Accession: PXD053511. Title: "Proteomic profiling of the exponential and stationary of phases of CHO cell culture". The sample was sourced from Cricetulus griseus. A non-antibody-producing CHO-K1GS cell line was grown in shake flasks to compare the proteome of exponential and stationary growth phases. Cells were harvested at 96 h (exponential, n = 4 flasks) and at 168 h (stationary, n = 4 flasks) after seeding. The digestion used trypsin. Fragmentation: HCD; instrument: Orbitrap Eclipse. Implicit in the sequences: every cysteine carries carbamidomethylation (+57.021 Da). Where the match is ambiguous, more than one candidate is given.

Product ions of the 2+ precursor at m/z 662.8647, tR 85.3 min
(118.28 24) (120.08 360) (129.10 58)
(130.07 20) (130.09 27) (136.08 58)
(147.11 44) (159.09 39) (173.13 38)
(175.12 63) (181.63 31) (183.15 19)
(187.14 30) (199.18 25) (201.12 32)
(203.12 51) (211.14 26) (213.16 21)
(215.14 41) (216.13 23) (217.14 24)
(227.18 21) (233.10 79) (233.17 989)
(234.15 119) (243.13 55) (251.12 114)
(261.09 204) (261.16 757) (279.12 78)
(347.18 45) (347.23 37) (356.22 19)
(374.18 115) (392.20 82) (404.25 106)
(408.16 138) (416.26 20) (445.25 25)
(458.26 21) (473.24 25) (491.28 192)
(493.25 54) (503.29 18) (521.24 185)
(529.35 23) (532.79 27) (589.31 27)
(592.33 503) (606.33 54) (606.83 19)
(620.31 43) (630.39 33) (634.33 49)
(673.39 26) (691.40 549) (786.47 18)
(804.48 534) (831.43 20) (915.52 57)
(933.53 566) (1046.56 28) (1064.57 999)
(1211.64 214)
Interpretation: IFMELVTSGLSK
Conf.: 0.99
Lower-ranked matches: -
Modifications: none
Mass error: +3.0 ppm
Share of listed intensity explained: 91%
Observed mass: 1323.715 Da
Ion assignments:
1064.57: y10
233.17: a2
261.16: b2
933.53: y9
691.40: y7
804.48: y8
592.33: y6
120.08: imm. F
1211.64: y11
261.09: int ME
491.28: y5
521.24: b4
408.16: int FME
234.15: y2
374.18: int MEL
251.12: int FM-CO
404.25: y4
392.20: b3
233.10: int ME-CO
279.12: int FM
129.10: y1-H2O
915.52: y9-H2O
243.13: int EL
493.25: a4
606.33: a5
634.33: b5
147.11: y1
215.14: int EL-CO
173.13: int VT-CO
347.23: y3
201.12: int VT
1046.56: y10-H2O
130.09: y1-NH3
532.79: y10²⁺
673.39: y7-H2O
473.24: int MELV
216.13: y2-H2O
213.16: int LV
458.26: y9-H2O²⁺
786.47: y8-H2O